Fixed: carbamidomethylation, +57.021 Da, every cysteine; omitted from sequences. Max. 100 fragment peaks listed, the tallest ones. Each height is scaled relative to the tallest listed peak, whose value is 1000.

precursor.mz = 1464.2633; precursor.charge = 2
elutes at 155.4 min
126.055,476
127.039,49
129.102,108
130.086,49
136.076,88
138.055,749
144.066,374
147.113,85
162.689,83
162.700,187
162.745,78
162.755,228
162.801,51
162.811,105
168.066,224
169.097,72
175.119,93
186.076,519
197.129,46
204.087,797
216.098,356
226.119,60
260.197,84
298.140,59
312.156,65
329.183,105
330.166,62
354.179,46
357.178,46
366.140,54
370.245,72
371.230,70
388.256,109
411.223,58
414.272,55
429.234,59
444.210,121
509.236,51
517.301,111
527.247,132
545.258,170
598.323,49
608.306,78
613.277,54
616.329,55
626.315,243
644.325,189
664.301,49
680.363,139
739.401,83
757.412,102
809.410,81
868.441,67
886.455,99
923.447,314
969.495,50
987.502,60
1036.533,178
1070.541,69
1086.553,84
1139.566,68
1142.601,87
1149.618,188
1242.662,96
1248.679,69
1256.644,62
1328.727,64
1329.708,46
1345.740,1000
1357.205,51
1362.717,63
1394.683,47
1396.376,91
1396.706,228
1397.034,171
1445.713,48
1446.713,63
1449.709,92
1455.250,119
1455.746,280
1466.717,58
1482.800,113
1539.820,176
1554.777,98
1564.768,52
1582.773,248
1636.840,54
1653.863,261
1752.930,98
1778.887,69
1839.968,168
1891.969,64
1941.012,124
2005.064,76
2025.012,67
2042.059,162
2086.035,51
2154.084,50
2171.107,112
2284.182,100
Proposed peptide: SQLDTVLETTSVNGHPVLINEYEQLK, confident
PTMs: none
Elemental formula: C128H207N33O45
Precursor error: +6.7 ppm
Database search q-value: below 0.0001
Identified fragments: 147.113: y1, 260.197: y2, 388.256: y3, 517.301: y4, 680.363: y5, 809.410: y6, 923.447: y7, 1036.533: y8, 1149.618: y9, 1248.679: y10, 1345.740: y11, 1482.800: y12, 1539.820: y13, 1653.863: y14, 1752.930: y15, 1839.968: y16, 1941.012: y17, 2042.059: y18, 2171.107: y19, 2284.182: y20, 1142.601: y20++, 1242.662: y22++, 216.098: b2, 329.183: b3, 444.210: b4, 545.258: b5, 644.325: b6, 757.412: b7, 886.455: b8, 987.502: b9, 1445.713: b14, 1582.773: b15, 1778.887: b17, 1891.969: b18, 2005.064: b19, 129.102: y1-H2O, 130.086: y1-NH3, 370.245: y3-H2O, 371.230: y3-NH3, 1636.840: y14-NH3, 2154.084: y19-NH3, 312.156: b3-NH3, 527.247: b5-H2O, 626.315: b6-H2O, 739.401: b7-H2O, 868.441: b8-H2O, 969.495: b9-H2O, 1070.541: b10-H2O, 1256.644: b12-H2O, 1564.768: b15-H2O, 616.329: a6, 1554.777: a15, 1455.250: parent-H2O++, 1455.746: parent-NH3++, 197.129: internal PV, 330.166: internal LDT, 357.178: internal QLD, 429.234: internal LDTV, 136.076: imm(Y), 1446.713: b14 iso1

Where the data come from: Organism(s): Bombyx mori. Sample details: extract: HILIC glycopeptide enrichment, trypsin in-solution digest. enzyme=trypsin. MS instrument: Q Exactive HF | fragmentation: HCD.